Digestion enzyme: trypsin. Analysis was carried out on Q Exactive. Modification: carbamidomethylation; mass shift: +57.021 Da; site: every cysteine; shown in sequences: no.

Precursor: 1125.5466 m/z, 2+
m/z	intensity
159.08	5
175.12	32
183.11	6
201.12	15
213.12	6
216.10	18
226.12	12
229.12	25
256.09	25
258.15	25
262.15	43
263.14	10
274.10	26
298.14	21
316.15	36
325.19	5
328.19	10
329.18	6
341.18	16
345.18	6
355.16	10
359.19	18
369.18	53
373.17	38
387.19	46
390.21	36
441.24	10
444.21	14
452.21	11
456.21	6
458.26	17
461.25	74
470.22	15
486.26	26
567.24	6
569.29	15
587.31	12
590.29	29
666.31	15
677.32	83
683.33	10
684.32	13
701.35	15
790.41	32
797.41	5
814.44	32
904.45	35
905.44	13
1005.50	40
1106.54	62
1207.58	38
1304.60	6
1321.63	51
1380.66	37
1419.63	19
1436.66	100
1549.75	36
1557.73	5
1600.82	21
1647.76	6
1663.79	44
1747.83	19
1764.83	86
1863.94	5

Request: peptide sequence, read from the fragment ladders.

The neutral mass of the precursor (m/z 1125.5466, 2+) is 2249.079 Da.

The y series is read from the C-terminus and starts from water plus a proton (19.018):
y1 175.12: +156.10 = R
y2 262.15: +87.03 = S
y3 390.21: +128.06 = Q
y4 461.25: +71.04 = A
y5 590.29: +129.04 = E
y6 677.32: +87.03 = S
y7 790.41: +113.09 = L/I
y8 904.45: +114.04 = N
y9 1005.50: +101.05 = T
y10 1106.54: +101.04 = T
y11 1207.58: +101.04 = T
y12 1321.63: +114.05 = N
y13 1436.66: +115.03 = perhaps D
y14 1549.75: +113.09 = L/I
y15 1663.79: +114.04 = N
y16 1764.83: +101.04 = T
MH+ exceeds the last y ion by 485.26, corresponding to a stretch of undetermined residues

b ions in order from the N-terminus, measured from a proton (1.007):
b2 229.12: +228.11 = a mass that would fit D + L/I, or E + V, or M + P
b3 316.15: +87.03 = S
b4 387.19: +71.04 = A
b5 486.26: +99.07 = V
b6 587.31: +101.05 = T
b7 701.35: +114.04 = N
b8 814.44: +113.09 = L/I

What the steps support is {228.11}SAVTNL{115.03}NTTTNLSEAQSR; they leave the rest open. Leu and Ile weigh the same, so both are written L.

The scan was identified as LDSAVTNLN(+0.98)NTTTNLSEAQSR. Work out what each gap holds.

228.11: LD, 228.111 by calculation
115.03: N(+0.98), 115.027 by calculation
Its calculated mass is 2249.077 Da, and the precursor gives 2249.079.

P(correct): 95%
Assigned peaks: y1+ +R = 175.12; y2+ +S = 262.15; y3+ +Q = 390.21; y4+ +A = 461.25; y5+ +E = 590.29; y6+ +S = 677.32; y7+ +L = 790.41; y8+ +N = 904.45; y9+ +T = 1005.50; y10+ +T = 1106.54; y11+ +T = 1207.58; y12+ +N = 1321.63; y13+ +N(+0.98) = 1436.66; y14+ +L = 1549.75; y15+ +N = 1663.79; y16+ +T = 1764.83; b2+ +LD = 229.12; b3+ +S = 316.15; b4+ +A = 387.19; b5+ +V = 486.26; b6+ +T = 587.31; b7+ +N = 701.35; b8+ +L = 814.44; y12-NH3+ = 1304.60; y13-NH3+ = 1419.63; b3-H2O+ = 298.14; b4-H2O+ = 369.18; b6-H2O+ = 569.29; b7-H2O+ = 683.33; b7-NH3+ = 684.32; b8-NH3+ = 797.41; a2+ = 201.12; a4+ = 359.19; a5+ = 458.26; internal SA = 159.08; internal TN = 216.10; internal DSA-H2O = 256.09; internal SAV = 258.15; internal DSA = 274.10; internal TNL = 329.18; internal DSAV = 373.17; internal TNLN(+0.98) = 444.21